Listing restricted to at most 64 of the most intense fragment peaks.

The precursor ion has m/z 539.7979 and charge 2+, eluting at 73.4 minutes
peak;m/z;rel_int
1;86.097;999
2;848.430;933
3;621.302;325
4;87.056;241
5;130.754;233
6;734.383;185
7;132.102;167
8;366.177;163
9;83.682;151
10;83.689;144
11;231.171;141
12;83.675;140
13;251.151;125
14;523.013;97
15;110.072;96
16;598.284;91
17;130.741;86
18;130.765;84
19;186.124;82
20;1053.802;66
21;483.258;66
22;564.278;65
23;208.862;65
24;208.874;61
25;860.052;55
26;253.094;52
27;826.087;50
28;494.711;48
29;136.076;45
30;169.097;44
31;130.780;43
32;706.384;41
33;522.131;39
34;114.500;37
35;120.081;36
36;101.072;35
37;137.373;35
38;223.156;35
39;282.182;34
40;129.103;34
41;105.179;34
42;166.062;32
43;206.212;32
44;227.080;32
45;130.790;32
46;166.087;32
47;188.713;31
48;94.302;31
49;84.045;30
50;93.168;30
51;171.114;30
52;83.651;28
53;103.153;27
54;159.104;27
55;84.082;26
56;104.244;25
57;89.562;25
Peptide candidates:
- IHDPTGLNVL (confidence 0.99)
PTMs: none; Precursor mass error: -0.6 ppm; Share of listed intensity explained: 61%; Backbone bonds with an ion: 8 of 9; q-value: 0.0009; Protein: Stabilin-1 (STAB1, Q9NY15); Position in protein: 694-703
Ions assigned:
| m/z | ion |
|---|---|
| 86.097 | imm L/I |
| 87.056 | imm N |
| 110.072 | imm H |
| 132.102 | y1 |
| 171.114 | int. GL |
| 223.156 | a2 |
| 231.171 | y2 |
| 251.151 | b2 |
| 253.094 | int. HD |
| 366.177 | b3 |
| 483.258 | y9++ |
| 564.278 | b5 |
| 621.302 | b6 |
| 734.383 | b7 |
| 848.430 | b8 |

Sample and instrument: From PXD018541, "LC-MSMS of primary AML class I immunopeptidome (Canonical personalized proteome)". Source organism: Homo sapiens. No protease digestion was performed before the peptides were measured. The peptides were measured on Q Exactive HF.